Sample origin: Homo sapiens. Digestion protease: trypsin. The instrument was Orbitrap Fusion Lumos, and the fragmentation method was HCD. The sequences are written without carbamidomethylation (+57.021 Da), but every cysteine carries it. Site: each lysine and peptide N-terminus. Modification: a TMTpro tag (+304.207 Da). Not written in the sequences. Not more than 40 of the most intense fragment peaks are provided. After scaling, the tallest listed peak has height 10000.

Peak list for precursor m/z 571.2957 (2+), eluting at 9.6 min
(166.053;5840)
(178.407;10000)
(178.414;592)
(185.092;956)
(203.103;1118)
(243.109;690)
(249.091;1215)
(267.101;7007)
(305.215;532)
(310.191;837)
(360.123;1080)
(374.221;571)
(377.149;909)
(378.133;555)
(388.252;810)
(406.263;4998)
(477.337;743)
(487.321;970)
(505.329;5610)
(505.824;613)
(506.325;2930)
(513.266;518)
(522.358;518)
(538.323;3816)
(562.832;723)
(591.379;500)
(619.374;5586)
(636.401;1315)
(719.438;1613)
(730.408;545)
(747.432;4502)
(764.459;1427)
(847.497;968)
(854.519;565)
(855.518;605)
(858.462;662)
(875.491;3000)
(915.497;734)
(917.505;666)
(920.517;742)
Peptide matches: {"TVNQQTM[Oxidation]": "99%"}
Monoisotopic mass: 1140.5770 Da
Cleavages seen: 6 of 6
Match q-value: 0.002
Protein's organism: Homo sapiens
Cleavage: one end was not made by the enzyme
Identified fragments: y1 = 166.05, y2-CH4SO = 203.10, NQ internal = 243.11, y2-H2O = 249.09, y2 = 267.10, intact tag = 305.22, y3-H2O = 377.15, y3-NH3 = 378.13, b1 = 406.26, a2 = 477.34, b2-H2O = 487.32, b2 = 505.33, a3 = 591.38, b3 = 619.37, a4 = 719.44, b4-NH3 = 730.41, b4 = 747.43, a5 = 847.50, b5-NH3 = 858.46, b5 = 875.49